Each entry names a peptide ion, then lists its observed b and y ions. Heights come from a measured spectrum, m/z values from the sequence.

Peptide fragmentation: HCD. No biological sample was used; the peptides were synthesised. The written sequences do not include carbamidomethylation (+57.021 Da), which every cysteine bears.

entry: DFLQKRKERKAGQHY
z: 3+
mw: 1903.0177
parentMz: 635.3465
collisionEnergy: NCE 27
peak_list:
  861.979: 999  # b14(2+)
  821.468: 172  # y13(2+)
  793.450: 762  # b13(2+)
  729.420: 147  # b12(2+)
  601.344: 256  # b9(2+)
  430.230: 225  # y7(2+)
  319.140: 414  # y2
  263.103: 121  # b2
  182.081: 274  # y1

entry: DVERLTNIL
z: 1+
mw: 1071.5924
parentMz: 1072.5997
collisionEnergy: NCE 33
peak_list:
  957.573: 999  # y8
  941.505: 225  # b8
  858.504: 72  # y7
  828.421: 231  # b7
  729.462: 421  # y6
  613.330: 81  # b5
  573.361: 17  # y5
  500.246: 383  # b4
  460.277: 19  # y4
  359.229: 10  # y3
  344.145: 122  # b3
  245.186: 30  # y2
  215.103: 108  # b2
  132.102: 10  # y1

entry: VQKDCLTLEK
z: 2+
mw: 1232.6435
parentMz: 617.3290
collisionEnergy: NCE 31
peak_list:
  1134.582: 42  # y9
  1087.545: 32  # b9
  1006.524: 999  # y8
  958.503: 33  # b8
  878.429: 658  # y7
  845.419: 45  # b7
  763.402: 246  # y6
  744.371: 31  # b6
  631.287: 22  # b5
  603.371: 83  # y5
  567.795: 169  # y9(2+)
  544.276: 5  # b9(2+)
  503.766: 511  # y8(2+)
  490.287: 208  # y4
  479.755: 6  # b8(2+)
  471.256: 73  # b4
  423.213: 13  # b7(2+)
  389.239: 162  # y3
  372.689: 3  # b6(2+)
  356.229: 17  # b3
  276.155: 201  # y2
  228.134: 502  # b2
  147.113: 262  # y1